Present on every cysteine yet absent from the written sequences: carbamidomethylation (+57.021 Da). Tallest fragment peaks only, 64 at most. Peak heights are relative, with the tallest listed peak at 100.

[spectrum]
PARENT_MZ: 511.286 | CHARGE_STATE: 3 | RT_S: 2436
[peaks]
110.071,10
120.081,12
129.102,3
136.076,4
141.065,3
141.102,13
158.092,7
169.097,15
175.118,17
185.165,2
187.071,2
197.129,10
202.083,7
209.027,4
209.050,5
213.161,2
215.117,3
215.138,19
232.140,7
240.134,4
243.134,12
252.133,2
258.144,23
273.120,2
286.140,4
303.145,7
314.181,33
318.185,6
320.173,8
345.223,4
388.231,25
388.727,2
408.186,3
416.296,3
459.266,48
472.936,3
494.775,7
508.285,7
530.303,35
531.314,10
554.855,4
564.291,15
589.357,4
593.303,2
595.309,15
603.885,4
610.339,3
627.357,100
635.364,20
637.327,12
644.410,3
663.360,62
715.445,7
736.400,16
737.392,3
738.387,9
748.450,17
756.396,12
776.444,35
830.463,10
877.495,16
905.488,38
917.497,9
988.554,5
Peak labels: 120.081 imm(F), 136.076 imm(Y), 141.102 int PA-CO, 158.092 y1-NH3, 169.097 int PA, 175.118 y1, 185.165 int VI-CO, 213.161 int VI, 232.140 y2, 240.134 int PAA, 303.145 b2-NH3, 314.181 y7++, 320.173 b2, 388.231 y4, 388.727 b6++, 459.266 y5, 530.303 y6, 564.291 b4, 627.357 y7, 635.364 a5, 663.360 b5, 738.387 y8-H2O, 748.450 a6, 756.396 y8, 776.444 b6, 877.495 a7, 905.488 b7
Putative peptide: YRPFVIEPAAGVGR (99%)
Modifications: none
Chemical formula: C71H110N20O18
Calculated mass: 1530.8307 Da
Explained intensity: 69%
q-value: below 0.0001
Source protein: Glycine--tRNA ligase (glyQS, A0A9R0P2W5)
Position in protein: 317-330
Species: Amycolatopsis mediterranei
Probable second peptide in the scan: ELVSNASDALDKLR [z=3] - 243.134 b2, 416.296 y3, 644.410 y5, 715.445 y6, 917.497 y8

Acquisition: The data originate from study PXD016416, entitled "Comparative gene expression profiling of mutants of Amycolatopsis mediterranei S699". Sample source (organism): Amycolatopsis mediterranei S699. Experimental condition: material: cells. Peptides were produced with trypsin as the protease. The measurements were made on Q Exactive.